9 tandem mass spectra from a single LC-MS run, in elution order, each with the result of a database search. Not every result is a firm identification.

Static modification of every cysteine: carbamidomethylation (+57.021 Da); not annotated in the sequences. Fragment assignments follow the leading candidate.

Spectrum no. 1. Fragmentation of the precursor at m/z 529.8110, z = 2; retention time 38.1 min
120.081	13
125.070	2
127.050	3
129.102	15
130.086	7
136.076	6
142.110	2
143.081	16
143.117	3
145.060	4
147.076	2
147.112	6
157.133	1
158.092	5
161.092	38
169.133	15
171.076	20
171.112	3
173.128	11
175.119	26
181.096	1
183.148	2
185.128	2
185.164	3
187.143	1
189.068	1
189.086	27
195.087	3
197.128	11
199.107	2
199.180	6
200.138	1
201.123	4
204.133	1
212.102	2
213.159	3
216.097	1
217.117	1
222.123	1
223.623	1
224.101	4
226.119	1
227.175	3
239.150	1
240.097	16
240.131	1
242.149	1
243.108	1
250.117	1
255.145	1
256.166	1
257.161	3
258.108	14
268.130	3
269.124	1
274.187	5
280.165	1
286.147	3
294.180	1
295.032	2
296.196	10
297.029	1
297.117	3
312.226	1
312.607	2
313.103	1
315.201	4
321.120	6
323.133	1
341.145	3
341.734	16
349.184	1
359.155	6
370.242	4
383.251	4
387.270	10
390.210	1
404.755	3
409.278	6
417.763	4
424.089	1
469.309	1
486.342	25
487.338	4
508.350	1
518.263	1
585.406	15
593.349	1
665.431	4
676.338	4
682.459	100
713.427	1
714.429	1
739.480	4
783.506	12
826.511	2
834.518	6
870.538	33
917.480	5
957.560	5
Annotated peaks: {"175.119": "y1 +R", "274.187": "y2 +V", "387.270": "y3 +L", "486.342": "y4 +V", "585.406": "y5 +V", "682.459": "y6 +P", "341.734": "y6++", "783.506": "y7 +T", "870.538": "y8 +S", "189.086": "b2 +TS", "158.092": "y1-NH3", "257.161": "y2-NH3", "370.242": "y3-NH3", "469.309": "y4-NH3", "665.431": "y6-NH3", "383.251": "y7-H2O++", "171.076": "b2-H2O", "258.108": "b3-H2O", "359.155": "b4-H2O", "161.092": "a2", "169.133": "internal PV-CO", "171.112": "internal TP-CO", "181.096": "internal TP-H2O", "185.164": "internal VL-CO", "197.128": "internal PV", "199.107": "internal TP", "213.159": "internal VL", "296.196": "internal PVV", "312.226": "internal VVL", "409.278": "internal PVVL", "508.350": "internal PVVLV"}
Likeliest peptide: TSSTPVVLVR - confident
Precursor error: -5.4 ppm; Backbone bonds with an ion: 8 of 9; Protein match: Transmembrane protein 11, mitochondrial (Tmem11, Q8BK08); Protein's organism: Mus musculus; Peptide ends: one end was not made by the enzyme

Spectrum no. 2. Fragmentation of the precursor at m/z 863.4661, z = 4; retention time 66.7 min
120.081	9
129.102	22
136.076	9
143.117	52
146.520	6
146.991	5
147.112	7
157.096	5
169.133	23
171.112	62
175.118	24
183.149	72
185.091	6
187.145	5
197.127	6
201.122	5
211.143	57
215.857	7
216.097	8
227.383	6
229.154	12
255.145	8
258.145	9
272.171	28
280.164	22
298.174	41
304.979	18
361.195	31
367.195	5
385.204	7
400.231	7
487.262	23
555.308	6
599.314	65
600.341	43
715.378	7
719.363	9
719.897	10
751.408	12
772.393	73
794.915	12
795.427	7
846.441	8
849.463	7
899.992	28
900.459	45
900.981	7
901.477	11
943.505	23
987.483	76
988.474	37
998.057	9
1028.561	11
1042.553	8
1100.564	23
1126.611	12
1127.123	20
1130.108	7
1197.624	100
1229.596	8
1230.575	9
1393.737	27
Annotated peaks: {"175.118": "y1 +R", "272.171": "y2 +P", "400.231": "y3 +Q", "487.262": "y4 +S", "600.341": "y5 +L", "715.378": "y6 +D", "772.393": "y7 +G", "900.459": "y8 +Q", "987.483": "y9 +S", "1100.564": "y10 +L", "1197.624": "y11 +P", "599.314": "y11++", "1393.737": "y13 +PV", "171.112": "b2 +VA", "258.145": "b3 +S", "555.308": "b6 +PLS", "900.981": "b18++", "1028.561": "b21++ +ALA", "1126.611": "b23++ +PV", "751.408": "b23+++", "255.145": "y2-NH3", "899.992": "y18-H2O++", "143.117": "a2", "157.096": "internal SP-CO", "169.133": "internal PV-CO", "183.149": "internal PL-CO", "185.091": "internal SP", "197.127": "internal PV", "201.122": "internal LS", "211.143": "internal PL", "216.097": "internal SQ", "280.164": "internal SPL-H2O", "298.174": "internal SPL", "385.204": "internal SPLS", "901.477": "b18++ iso1"}
Likeliest peptide: VASPLSPTSLTHTSRPPAALAPVPLSQGDLSQPR via the M+2 peak - fairly confident
Backbone bonds with an ion: 16 of 33; Protein match: PHD finger protein 23 (Phf23, Q8BSN5); Protein's organism: Mus musculus

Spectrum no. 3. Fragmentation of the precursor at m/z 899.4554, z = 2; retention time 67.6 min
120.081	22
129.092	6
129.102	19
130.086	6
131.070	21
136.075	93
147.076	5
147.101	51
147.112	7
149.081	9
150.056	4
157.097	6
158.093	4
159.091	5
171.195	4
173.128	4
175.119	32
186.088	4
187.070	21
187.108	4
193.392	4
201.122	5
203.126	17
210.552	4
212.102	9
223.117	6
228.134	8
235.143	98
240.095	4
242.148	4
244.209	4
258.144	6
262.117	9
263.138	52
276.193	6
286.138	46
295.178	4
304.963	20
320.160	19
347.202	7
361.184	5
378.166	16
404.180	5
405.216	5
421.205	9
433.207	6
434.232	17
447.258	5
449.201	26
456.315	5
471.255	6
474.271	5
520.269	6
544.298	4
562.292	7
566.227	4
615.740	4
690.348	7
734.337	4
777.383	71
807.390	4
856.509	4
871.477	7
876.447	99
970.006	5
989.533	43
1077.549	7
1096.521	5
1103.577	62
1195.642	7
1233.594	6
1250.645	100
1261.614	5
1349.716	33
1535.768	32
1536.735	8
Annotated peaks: {"175.119": "y1 +R", "347.202": "y3 +TA", "434.232": "y4 +S", "562.292": "y5 +Q", "690.348": "y6 +Q", "777.383": "y7 +S", "876.447": "y8 +V", "989.533": "y9 +I", "1103.577": "y10 +N", "1250.645": "y11 +F", "1349.716": "y12 +V", "1535.768": "y14 +GE", "263.138": "b2 +YV", "320.160": "b3 +G", "449.201": "b4 +E", "158.093": "y1-NH3", "235.143": "a2", "421.205": "a4", "129.102": "internal VG-CO", "157.097": "internal VG", "187.070": "internal GE", "187.108": "internal VS", "228.134": "internal NI", "262.117": "internal FN", "286.138": "internal VGE", "361.184": "internal VFN", "433.207": "internal GEVF", "474.271": "internal VFNI", "120.081": "imm. F", "136.075": "imm. Y"}
Likeliest peptide: YVGEVFNIVSQQSTAR - confident
Precursor error: -5.3 ppm; Backbone bonds with an ion: 13 of 15; Protein match: DmX-like protein 1 (Dmxl1, Q6PNC0); Protein's organism: Mus musculus

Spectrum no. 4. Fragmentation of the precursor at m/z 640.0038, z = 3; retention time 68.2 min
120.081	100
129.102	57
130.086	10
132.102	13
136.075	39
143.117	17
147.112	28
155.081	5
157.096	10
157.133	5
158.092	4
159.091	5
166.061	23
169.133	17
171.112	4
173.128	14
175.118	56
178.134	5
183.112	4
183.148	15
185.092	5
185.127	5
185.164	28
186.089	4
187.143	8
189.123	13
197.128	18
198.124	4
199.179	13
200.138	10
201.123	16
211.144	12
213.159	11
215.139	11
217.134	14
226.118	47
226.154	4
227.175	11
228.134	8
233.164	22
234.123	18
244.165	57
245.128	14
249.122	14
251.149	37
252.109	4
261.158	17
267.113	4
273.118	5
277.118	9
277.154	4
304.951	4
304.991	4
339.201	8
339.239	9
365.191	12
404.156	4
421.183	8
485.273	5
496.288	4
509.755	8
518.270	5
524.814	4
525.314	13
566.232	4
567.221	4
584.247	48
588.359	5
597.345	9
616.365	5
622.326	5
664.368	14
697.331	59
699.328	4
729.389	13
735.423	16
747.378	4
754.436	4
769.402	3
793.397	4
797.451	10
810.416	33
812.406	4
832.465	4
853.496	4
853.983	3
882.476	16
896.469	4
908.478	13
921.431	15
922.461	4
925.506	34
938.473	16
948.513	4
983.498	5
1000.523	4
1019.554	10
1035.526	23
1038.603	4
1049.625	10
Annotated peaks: {"175.118": "y1 +R", "421.183": "y3 +MD", "584.247": "y4 +Y", "697.331": "y5 +I", "810.416": "y6 +I", "938.473": "y7 +Q", "1035.526": "y8 +P", "518.270": "y8++", "251.149": "b2 +IH", "365.191": "b3 +N", "882.476": "b7", "158.092": "y1-NH3", "273.118": "y2-NH3", "404.156": "y3-NH3", "566.232": "y4-H2O", "567.221": "y4-NH3", "793.397": "y6-NH3", "509.755": "y8-NH3++", "588.359": "b5-H2O", "339.201": "internal PQI", "485.273": "internal NKLE", "120.081": "imm. F", "136.075": "imm. Y"}
Likeliest peptide: IHNKLEFPQIIYMDR via the M+1 peak - confident
Backbone bonds with an ion: 9 of 14; Protein match: Ubiquitin carboxyl-terminal hydrolase 28 (Usp28, Q5I043); Protein's organism: Mus musculus

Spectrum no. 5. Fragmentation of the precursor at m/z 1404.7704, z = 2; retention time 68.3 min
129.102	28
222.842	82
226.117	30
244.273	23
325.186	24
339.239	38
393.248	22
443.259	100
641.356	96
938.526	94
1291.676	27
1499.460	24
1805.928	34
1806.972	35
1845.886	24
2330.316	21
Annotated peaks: {"443.259": "y4", "641.356": "y6 +PT", "938.526": "y9 +PSL", "1291.676": "y12 +PQQ", "1805.928": "y17", "226.117": "b3 +GPA", "325.186": "b4 +V", "129.102": "y1-H2O", "339.239": "internal PLK"}
Likeliest peptide: GPAVLPEPLKPQAAFPQQPSLPTPAQK via the M+1 peak - fairly confident
Backbone bonds with an ion: 7 of 26; Protein match: Synaptojanin-1 (Synj1, Q8CHC4); Protein's organism: Mus musculus

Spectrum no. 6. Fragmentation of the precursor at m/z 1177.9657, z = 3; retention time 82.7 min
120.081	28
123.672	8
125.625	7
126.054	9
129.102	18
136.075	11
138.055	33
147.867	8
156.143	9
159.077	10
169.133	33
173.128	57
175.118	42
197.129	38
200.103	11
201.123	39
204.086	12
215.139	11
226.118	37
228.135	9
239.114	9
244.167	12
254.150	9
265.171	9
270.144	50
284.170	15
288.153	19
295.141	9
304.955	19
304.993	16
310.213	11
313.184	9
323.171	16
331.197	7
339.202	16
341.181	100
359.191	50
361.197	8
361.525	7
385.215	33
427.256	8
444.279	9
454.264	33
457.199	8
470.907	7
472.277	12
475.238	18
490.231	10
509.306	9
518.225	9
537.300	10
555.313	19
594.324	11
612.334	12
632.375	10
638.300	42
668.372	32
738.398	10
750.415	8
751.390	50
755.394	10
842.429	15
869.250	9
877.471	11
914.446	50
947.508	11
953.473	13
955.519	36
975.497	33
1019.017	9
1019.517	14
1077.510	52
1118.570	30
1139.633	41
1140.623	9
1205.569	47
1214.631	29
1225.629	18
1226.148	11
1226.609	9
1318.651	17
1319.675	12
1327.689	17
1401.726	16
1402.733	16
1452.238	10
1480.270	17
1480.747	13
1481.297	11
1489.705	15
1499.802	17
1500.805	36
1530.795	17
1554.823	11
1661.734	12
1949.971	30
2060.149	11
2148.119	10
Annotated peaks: {"284.170": "y2 +HK", "385.215": "y3 +T", "668.372": "y6 +PSV", "755.394": "y7 +S", "842.429": "y8 +S", "955.519": "y9 +L", "1139.633": "y11 +AI", "1401.726": "y13 +FD", "1500.805": "y14 +V", "1949.971": "y19", "975.497": "y19++", "1019.017": "y20++ +S", "1118.570": "y22++ +AQ", "1225.629": "y24++ +TL", "1402.733": "y27++ +QLL", "201.123": "b2 +SL", "288.153": "b3 +S", "359.191": "b4 +A", "472.277": "b5 +L", "129.102": "y1-H2O", "270.144": "b3-H2O", "341.181": "b4-H2O", "454.264": "b5-H2O", "555.313": "b6-H2O", "612.334": "b7-H2O", "173.128": "a2", "331.197": "a4", "444.279": "a5", "159.077": "internal SA", "197.129": "internal LT-H2O", "200.103": "internal AQ", "215.139": "internal LT", "226.118": "internal PQ", "239.114": "internal TH", "313.184": "internal LAQ", "339.202": "internal PQL", "120.081": "imm. F", "1019.517": "y20++ iso1"}
Likeliest peptide: SLSALTGPQLLTLAQSPAGSHVFDAILSSPSVTHK via the M+1 peak - leaning; or SLSALTGPQ(deam)LLTLAQSPAGSHVFDAILSSPSVTHK - doubtful
Protein match: Nucleolar protein 9 (Nop9, Q8BMC4); Protein's organism: Mus musculus

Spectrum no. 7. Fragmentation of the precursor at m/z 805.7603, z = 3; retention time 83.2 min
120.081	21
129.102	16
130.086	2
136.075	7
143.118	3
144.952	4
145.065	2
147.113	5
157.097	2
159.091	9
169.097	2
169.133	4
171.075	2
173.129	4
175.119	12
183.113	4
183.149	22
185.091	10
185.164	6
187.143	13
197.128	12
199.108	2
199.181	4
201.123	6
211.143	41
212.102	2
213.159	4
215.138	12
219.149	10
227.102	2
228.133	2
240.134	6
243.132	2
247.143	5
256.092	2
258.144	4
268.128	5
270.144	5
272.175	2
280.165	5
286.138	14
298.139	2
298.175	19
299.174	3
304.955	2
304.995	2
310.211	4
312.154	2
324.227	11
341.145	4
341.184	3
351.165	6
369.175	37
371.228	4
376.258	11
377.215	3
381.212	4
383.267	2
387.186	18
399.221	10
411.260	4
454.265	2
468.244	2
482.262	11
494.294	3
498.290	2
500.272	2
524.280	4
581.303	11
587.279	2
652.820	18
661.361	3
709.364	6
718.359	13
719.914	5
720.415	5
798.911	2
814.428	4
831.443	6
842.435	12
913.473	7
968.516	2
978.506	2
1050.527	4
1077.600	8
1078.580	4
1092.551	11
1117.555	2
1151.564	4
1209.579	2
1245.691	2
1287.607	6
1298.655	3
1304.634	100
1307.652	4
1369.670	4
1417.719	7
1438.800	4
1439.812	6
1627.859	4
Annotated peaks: {"175.119": "y1 +R", "377.215": "y3 +TT", "524.280": "y4 +F", "581.303": "y5 +G", "718.359": "y6 +H", "831.443": "y7 +L", "978.506": "y8 +F", "1092.551": "y9 +N", "1304.634": "y11 +PD", "652.820": "y11++", "1417.719": "y12 +I", "709.364": "y12++", "1627.859": "y14 +PL", "814.428": "y14++", "286.138": "b3 +GDL", "387.186": "b4 +T", "500.272": "b5 +I", "351.165": "y6-NH3++", "1287.607": "y11-NH3", "268.128": "b3-H2O", "369.175": "b4-H2O", "482.262": "b5-H2O", "258.144": "a3", "157.097": "internal SP-CO", "173.129": "internal VT-CO", "183.113": "internal VT-H2O", "183.149": "internal PL-CO", "185.091": "internal SP", "185.164": "internal IV-CO", "187.143": "internal LT-CO", "197.128": "internal LT-H2O", "201.123": "internal VT", "211.143": "internal PL", "213.159": "internal IV", "215.138": "internal LT", "280.165": "internal SPL-H2O", "298.175": "internal SPL", "324.227": "internal PLI", "399.221": "internal TSPL", "411.260": "internal SPLI", "587.279": "internal PDNFL", "120.081": "imm. F"}
Likeliest peptide: GDLTIVTSPLIPDNFLHGFTTR via the M+1 peak - confident
Backbone bonds with an ion: 14 of 21; Protein match: Purine nucleoside phosphorylase LACC1 (Lacc1, Q8BZT9); Protein's organism: Mus musculus

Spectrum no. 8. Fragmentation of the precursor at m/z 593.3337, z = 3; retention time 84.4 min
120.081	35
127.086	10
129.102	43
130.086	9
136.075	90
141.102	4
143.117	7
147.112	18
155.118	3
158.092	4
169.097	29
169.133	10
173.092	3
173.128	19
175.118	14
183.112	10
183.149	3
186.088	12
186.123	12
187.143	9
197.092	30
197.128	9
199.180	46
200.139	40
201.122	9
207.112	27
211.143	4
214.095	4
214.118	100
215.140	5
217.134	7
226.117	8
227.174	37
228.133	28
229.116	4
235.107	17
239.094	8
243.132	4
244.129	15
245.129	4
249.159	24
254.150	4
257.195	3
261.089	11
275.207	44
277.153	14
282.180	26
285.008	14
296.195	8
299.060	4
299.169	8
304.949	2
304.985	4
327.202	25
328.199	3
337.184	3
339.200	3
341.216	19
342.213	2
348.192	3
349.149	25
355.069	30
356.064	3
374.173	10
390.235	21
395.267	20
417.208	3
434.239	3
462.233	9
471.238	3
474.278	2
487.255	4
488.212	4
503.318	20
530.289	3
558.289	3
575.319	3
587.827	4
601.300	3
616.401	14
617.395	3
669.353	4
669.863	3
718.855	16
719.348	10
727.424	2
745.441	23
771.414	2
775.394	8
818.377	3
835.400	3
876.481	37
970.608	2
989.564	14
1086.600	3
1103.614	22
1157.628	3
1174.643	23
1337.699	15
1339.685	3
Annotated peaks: {"147.112": "y1 +K", "275.207": "y2 +K", "390.235": "y3 +D", "503.318": "y4 +L", "616.401": "y5 +I", "745.441": "y6 +E", "876.481": "y7 +M", "989.564": "y8 +L", "1103.614": "y9 +N", "1174.643": "y10 +A", "587.827": "y10++", "1337.699": "y11 +Y", "669.353": "y11++", "214.118": "b2 +VN", "327.202": "b3 +L", "129.102": "y1-H2O", "130.086": "y1-NH3", "257.195": "y2-H2O", "727.424": "y6-H2O", "1157.628": "y10-NH3", "197.092": "b2-NH3", "186.123": "a2", "299.169": "internal ANL", "341.216": "internal NLL", "348.192": "internal LYA", "349.149": "internal YAN", "374.173": "internal LME", "462.233": "internal LYAN", "487.255": "internal LMEI", "488.212": "internal NLME", "136.075": "imm. Y"}
Likeliest peptide: VNLLYANLMEILDKK via the M+1 peak - confident
Backbone bonds with an ion: 13 of 14; Protein match: Testis-expressed protein 11 (Tex11, Q14AT2); Protein's organism: Mus musculus

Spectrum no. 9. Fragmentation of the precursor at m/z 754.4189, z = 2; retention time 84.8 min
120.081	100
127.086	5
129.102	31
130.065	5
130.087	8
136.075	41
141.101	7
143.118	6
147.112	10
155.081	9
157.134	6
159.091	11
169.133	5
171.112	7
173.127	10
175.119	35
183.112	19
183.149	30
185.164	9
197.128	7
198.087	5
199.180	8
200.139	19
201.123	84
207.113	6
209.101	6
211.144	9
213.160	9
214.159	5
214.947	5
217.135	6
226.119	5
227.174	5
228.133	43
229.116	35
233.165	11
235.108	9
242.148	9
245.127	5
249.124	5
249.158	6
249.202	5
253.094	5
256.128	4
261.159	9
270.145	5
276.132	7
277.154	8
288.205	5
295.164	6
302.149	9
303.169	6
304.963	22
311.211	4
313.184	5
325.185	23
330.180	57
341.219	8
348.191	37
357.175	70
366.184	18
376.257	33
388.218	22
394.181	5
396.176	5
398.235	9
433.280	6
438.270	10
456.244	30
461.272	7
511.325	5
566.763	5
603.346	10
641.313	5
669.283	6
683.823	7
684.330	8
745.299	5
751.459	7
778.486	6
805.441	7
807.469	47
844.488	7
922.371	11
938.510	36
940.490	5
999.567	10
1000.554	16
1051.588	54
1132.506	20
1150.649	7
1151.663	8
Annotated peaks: {"175.119": "y1 +R", "288.205": "y2 +L", "807.469": "y7", "938.510": "y8 +M", "1051.588": "y9 +L", "1150.649": "y10 +V", "229.116": "b2 +DI", "357.175": "b3 +Q", "456.244": "b4 +V", "940.490": "b9-NH3", "201.123": "a2", "341.219": "internal IQV", "136.075": "imm. Y"}
Likeliest peptide: DIQVLMGSLVYLR via the M+1 peak - confident
Backbone bonds with an ion: 7 of 12; Protein match: E3 ubiquitin-protein ligase RMND5A (Rmnd5a, Q80YQ8); Protein's organism: Mus musculus

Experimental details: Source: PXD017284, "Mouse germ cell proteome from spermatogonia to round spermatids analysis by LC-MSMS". The sample analysed here came from Mus musculus. Conditions of this sample: material: male germ cells; fraction: fraction 5. The digest was prepared with trypsin. Tandem mass spectra were obtained on Q Exactive HF by means of HCD fragmentation.